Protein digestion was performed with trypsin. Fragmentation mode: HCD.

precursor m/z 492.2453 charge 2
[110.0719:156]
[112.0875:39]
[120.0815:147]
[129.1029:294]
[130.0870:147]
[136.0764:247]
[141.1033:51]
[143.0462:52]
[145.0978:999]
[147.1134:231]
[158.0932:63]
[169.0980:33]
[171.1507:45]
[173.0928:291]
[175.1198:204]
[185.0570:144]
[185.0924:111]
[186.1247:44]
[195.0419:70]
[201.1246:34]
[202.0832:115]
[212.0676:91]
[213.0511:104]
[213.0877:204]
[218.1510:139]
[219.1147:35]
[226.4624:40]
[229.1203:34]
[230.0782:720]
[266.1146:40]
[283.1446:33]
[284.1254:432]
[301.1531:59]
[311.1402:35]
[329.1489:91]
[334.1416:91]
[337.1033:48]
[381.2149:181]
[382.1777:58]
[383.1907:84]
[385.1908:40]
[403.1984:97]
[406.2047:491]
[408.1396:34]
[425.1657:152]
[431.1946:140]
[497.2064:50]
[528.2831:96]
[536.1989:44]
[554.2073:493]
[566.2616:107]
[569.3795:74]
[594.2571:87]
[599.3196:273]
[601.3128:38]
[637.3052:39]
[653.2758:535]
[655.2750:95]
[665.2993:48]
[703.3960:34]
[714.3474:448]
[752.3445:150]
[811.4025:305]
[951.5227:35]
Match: TAPDAFYAK (prob. 0.99)
Bonds covered: 7 of 8
Measured neutral mass: 982.476 Da
Residues the ladder does not order: T1-A2
Peak annotations: 145.0978 -> a2, 406.2047 -> y7++, 714.3474 -> y6, 284.1254 -> int. APD, 811.4025 -> y7, 129.1029 -> y1-H2O, 173.0928 -> b2, 599.3196 -> y5, 136.0764 -> imm Y, 147.1134 -> y1, 213.0877 -> int. PD, 381.2149 -> y3, 130.0870 -> y1-NH3, 120.0815 -> imm F, 431.1946 -> int. PDAF, 218.1510 -> y2, 185.0924 -> int. PD-CO, 528.2831 -> y4, 334.1416 -> int. DAF, 594.2571 -> int. PDAFY, 382.1777 -> int. AFY, 141.1033 -> int. AP-CO, 497.2064 -> int. DAFY, 665.2993 -> int. PDAFYA, 311.1402 -> int. FY, 219.1147 -> int. AF, 201.1246 -> y2-NH3, 283.1446 -> int. FY-CO, 169.0980 -> int. AP